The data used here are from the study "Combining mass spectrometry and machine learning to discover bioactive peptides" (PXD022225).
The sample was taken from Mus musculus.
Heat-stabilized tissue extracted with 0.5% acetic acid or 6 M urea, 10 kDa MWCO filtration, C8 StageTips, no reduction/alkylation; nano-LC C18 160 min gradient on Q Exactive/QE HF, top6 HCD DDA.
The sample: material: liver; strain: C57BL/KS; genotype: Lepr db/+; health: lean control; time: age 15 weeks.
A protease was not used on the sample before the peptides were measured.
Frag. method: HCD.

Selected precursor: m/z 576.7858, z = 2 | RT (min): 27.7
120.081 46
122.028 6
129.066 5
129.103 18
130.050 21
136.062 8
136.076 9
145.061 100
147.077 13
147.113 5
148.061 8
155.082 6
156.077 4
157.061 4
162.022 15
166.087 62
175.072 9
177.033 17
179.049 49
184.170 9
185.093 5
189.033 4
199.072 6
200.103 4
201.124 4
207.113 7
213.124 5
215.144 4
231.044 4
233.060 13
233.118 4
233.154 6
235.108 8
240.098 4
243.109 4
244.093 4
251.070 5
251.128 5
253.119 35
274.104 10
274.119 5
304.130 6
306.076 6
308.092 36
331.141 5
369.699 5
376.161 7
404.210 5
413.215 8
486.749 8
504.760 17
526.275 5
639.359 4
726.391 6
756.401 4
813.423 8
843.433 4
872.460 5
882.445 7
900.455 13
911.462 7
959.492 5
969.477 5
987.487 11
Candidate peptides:
1) SGPGARISSSSF	secure
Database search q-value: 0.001
Precursor neutral mass: 1151.557 Da
Ions assigned:
120.081 46 imm(F)
122.028 6 unassigned
129.066 5 GA internal
129.103 18 unassigned
130.050 21 unassigned
136.062 8 unassigned
136.076 9 unassigned
145.061 100 b2
147.077 13 SS-CO internal
147.113 5 unassigned
148.061 8 unassigned
155.082 6 GP internal
156.077 4 unassigned
157.061 4 SS-H2O internal
162.022 15 unassigned
166.087 62 y1
175.072 9 SS internal
177.033 17 unassigned
179.049 49 unassigned
184.170 9 unassigned
185.093 5 unassigned
189.033 4 unassigned
199.072 6 unassigned
200.103 4 unassigned
201.124 4 IS internal
207.113 7 unassigned
213.124 5 unassigned
215.144 4 unassigned
231.044 4 unassigned
233.060 13 unassigned
233.118 4 unassigned
233.154 6 unassigned
235.108 8 y2-H2O
240.098 4 unassigned
243.109 4 unassigned
244.093 4 unassigned
251.070 5 unassigned
251.128 5 unassigned
253.119 35 y2
274.104 10 unassigned
274.119 5 unassigned
304.130 6 unassigned
306.076 6 unassigned
308.092 36 unassigned
331.141 5 unassigned
369.699 5 unassigned
376.161 7 unassigned
404.210 5 unassigned
413.215 8 unassigned
486.749 8 unassigned
504.760 17 y10^2
526.275 5 b6
639.359 4 b7
726.391 6 b8
756.401 4 unassigned
813.423 8 b9
843.433 4 unassigned
872.460 5 a10
882.445 7 b10-H2O
900.455 13 b10
911.462 7 y9
959.492 5 a11
969.477 5 b11-H2O
987.487 11 b11